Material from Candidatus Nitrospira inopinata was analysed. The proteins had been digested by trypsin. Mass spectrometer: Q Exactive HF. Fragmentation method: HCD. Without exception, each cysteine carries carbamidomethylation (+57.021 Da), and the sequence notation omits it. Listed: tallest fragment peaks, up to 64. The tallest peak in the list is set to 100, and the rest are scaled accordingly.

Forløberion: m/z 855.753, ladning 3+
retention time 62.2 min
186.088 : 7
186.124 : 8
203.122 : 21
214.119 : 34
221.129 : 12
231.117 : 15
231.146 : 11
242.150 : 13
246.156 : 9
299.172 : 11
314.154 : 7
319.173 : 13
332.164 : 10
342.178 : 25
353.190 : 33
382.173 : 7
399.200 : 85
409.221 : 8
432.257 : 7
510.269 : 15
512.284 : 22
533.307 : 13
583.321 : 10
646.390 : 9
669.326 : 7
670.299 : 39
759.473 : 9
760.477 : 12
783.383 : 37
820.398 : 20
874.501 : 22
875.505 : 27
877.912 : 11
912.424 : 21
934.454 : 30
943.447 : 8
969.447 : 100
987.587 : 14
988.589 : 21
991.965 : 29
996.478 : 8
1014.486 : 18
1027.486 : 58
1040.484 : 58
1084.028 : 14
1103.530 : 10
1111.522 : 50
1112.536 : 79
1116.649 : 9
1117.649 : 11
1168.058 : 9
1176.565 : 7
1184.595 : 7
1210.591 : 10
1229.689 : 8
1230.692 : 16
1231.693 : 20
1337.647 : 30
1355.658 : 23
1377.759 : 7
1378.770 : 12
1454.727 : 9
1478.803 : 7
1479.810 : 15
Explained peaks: 969.447 y_8, 399.200 b_4, 1112.536 y_21(2+), 1027.486 y_19(2+), 1040.484 y_9, 1111.522 y_10, 670.299 y_5, 783.383 y_6, 214.119 b_2, 934.454 y_17(2+), 1337.647 b_13-18, 991.965 y_18(2+), 342.178 b_3, 1355.658 b_13, 512.284 b_5, 912.424 y_7, 820.398 y_15(2+), 510.269 y_4, 1084.028 y_20(2+), 242.150 internal LQ, 877.912 y_16(2+), 299.172 internal LQG, 1210.591 y_11, 1103.530 y_21-18(2+), 583.321 b_6, 1454.727 b_14, 1168.058 y_22-17(2+), 246.156 y_2, 409.221 y_3, 186.124 a_2, 669.326 b_13-18(2+), 186.088 internal QG, 1176.565 y_22(2+), 382.173 b_4-17
Peptide call: [Carbamyl]-GLQGLADIDRDGTVAAGELCTYAR (confidence 85%); none of these (confidence 15%)
Theoretical neutral mass: 2564.2289 Da
Bonds covered: 18 of 23
Source protein: Caspase family p20 domain-containing protein (NITINOP_1601, A0A0S4KTG4)
Location: 530-553
Residues the ladder does not order: G1-L2, R10-T13, A23-R24